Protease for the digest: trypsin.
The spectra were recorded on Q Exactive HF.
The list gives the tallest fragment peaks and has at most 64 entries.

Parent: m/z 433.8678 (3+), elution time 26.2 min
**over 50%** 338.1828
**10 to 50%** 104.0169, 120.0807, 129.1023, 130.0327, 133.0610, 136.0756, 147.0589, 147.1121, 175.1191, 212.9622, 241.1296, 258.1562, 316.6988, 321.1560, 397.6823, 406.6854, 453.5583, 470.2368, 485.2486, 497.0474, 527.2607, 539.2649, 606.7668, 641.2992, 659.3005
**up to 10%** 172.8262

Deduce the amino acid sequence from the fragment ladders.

With a charge of 3+, the precursor at m/z 433.8678 amounts to 1298.582 Da as a neutral molecule.

In the y series, reading runs from the C-terminus and begins at water plus a proton (19.018):
y1 175.1191: +156.1013 = R
y2 338.1828: +163.0637 = Y
y3 485.2486: +147.0658 = F
y4 659.3005: +174.0519 = C(+71.04)
Step from the last y ion to MH+: 640.29 = a gap, left open

From a start of one proton (1.007), the b ions read from the N-terminal end:
b2 258.1562: +257.1489 = a gap that fits E + K, or R + T (order open)
b4 470.2368: +212.0806 = a gap that fits D + P (order open)
b5 527.2607: +57.0239 = G
b6 641.2992: +114.0385 = N

Sequence with mass gaps: [257.1489][212.0806]GNC[Propionamide]FYR.

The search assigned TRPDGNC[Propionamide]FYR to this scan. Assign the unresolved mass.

257.1489: TR, 257.149 by calculation
212.0806: PD, 212.080 by calculation
Total: 1298.583 Da calculated, 1298.582 Da from the precursor.

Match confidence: 0.99
Ion assignments: y2 = 338.1828; y1 = 175.1191; y3 = 485.2486; immonium F = 120.0807; b2 = 258.1562; b2-NH3 = 241.1296; immonium Y = 136.0756; b6 = 641.2992; y4 = 659.3005; b6^2+ = 321.1560; b4 = 470.2368; b5 = 527.2607